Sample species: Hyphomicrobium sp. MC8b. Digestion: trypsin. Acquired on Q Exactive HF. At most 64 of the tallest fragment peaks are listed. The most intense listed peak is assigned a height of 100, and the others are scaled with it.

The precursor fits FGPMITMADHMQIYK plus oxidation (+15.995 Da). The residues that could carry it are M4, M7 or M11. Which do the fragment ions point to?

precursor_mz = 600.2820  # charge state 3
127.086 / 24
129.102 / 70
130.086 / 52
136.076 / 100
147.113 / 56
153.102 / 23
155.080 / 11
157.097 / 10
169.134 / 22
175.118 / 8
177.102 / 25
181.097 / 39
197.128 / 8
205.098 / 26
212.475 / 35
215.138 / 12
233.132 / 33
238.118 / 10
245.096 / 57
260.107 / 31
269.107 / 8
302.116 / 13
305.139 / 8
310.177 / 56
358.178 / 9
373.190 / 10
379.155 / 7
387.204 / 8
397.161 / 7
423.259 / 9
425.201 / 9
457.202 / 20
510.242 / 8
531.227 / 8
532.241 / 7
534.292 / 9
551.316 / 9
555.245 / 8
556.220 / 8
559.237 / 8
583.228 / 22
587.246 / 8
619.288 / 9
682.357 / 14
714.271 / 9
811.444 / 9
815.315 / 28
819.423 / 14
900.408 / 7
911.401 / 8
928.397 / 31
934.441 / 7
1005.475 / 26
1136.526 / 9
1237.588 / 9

It is on M4, making the peptide FGPM(+15.99)ITMADHMQIYK. ion(s): y10²⁺ at 619.288, y9 at 1136.526 and y10 at 1237.588 | fits: M4 | does not fit: M7. On the basis of y5 at 682.357, y6 at 819.423 and y8 at 1005.475, the site that fits is M4, not M11.

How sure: 0.98
Assignments:
- internal GP-CO, 127.086
- y1-H2O, 129.102
- y1-NH3, 130.086
- immonium Y, 136.076
- y1, 147.113
- internal GP, 155.080
- a2, 177.102
- internal IT-H2O, 197.128
- b2, 205.098
- internal IT, 215.138
- internal PM(+15.99), 245.096
- internal MQ, 260.107
- internal HM, 269.107
- internal GPM(+15.99), 302.116
- y2, 310.177
- internal PM(+15.99)I, 358.178
- internal MQI, 373.190
- y3, 423.259
- y4-NH3, 534.292
- y4, 551.316
- b10²⁺, 559.237
- y10²⁺, 619.288
- y5, 682.357
- y6, 819.423
- y7, 934.441
- y8, 1005.475
- y9, 1136.526
- y10, 1237.588